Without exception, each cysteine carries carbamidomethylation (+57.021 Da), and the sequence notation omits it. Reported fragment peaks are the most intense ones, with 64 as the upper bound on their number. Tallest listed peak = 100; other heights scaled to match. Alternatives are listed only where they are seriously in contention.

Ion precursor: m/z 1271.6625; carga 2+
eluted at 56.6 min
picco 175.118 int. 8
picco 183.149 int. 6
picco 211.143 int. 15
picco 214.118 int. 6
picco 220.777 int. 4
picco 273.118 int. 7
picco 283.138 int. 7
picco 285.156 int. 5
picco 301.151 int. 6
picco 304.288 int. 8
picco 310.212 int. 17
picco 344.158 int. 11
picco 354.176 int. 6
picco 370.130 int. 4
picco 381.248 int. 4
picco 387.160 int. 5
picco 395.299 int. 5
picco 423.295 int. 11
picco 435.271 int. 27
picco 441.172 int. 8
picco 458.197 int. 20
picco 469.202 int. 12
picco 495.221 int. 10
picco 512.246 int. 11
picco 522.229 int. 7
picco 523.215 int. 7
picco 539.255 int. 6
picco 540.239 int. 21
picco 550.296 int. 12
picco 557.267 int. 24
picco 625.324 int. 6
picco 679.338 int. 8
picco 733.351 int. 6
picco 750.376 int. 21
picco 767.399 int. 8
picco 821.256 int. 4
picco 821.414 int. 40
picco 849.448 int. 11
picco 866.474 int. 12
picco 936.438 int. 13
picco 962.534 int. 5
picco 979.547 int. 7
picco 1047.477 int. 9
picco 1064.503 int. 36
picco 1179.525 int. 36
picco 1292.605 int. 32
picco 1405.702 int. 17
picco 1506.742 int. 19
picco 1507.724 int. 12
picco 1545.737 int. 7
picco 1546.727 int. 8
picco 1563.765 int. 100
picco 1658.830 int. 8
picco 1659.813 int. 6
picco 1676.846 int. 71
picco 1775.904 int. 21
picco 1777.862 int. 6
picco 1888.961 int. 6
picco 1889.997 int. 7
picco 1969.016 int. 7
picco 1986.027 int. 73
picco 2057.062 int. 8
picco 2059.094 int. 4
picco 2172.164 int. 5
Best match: VNSANAPLVIGTLIDQDAAEDFIR - 0.99
Elemental formula: C111H180N30O38
Theoretical neutral mass: 2541.3075 Da
Mass error: +1.2 ppm
Explained intensity: 85%
Source protein: Clathrin heavy chain (TGGT1_290950, A0A125YSB0)
Location: 837-860
Organism: Toxoplasma gondii
Neutral mass: 2541.310 Da
Ions assigned: y1 +R 175.118 | y3 +FI 435.271 | y4 +D 550.296 | y5 +E 679.338 | y6 +A 750.376 | y7 +A 821.414 | y8 +D 936.438 | y9 +Q 1064.503 | y10 +D 1179.525 | y11 +I 1292.605 | y12 +L 1405.702 | y13 +T 1506.742 | y14 +G 1563.765 | y15 +I 1676.846 | y16 +V 1775.904 | y18 +PL 1986.027 | y19 +A 2057.062 | b2 +VN 214.118 | b3 +S 301.151 | b6 +ANA 557.267 | b8 +PL 767.399 | b9 +V 866.474 | b10 +I 979.547 | y6-NH3 733.351 | y9-NH3 1047.477 | y14-H2O 1545.737 | y14-NH3 1546.727 | y15-H2O 1658.830 | y15-NH3 1659.813 | y18-NH3 1969.016 | b3-H2O 283.138 | b4-H2O 354.176 | b5-NH3 469.202 | b6-H2O 539.255 | b6-NH3 540.239 | b9-NH3 849.448 | b10-NH3 962.534 | internal-PL-CO 183.149 | internal-PL 211.143 | internal-NSA 273.118 | internal-PLV 310.212 | internal-SANA 344.158 | internal-APLV 381.248 | internal-NSAN 387.160 | internal-PLVI 423.295

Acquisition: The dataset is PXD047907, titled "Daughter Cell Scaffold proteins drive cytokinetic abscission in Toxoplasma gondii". The analysed material came from Toxoplasma gondii GT1. Tachyzoite lysates immunoprecipitated with anti-HA (Protein A beads); inputs urea/trypsin digested, IPs digested with iST kit (Trypsin/LysC); nanoLC C18 90 min gradient on Q Exactive HF, DDA top20 HCD. Conditions of this sample: material: tachyzoites. Proteolytic enzyme: trypsin.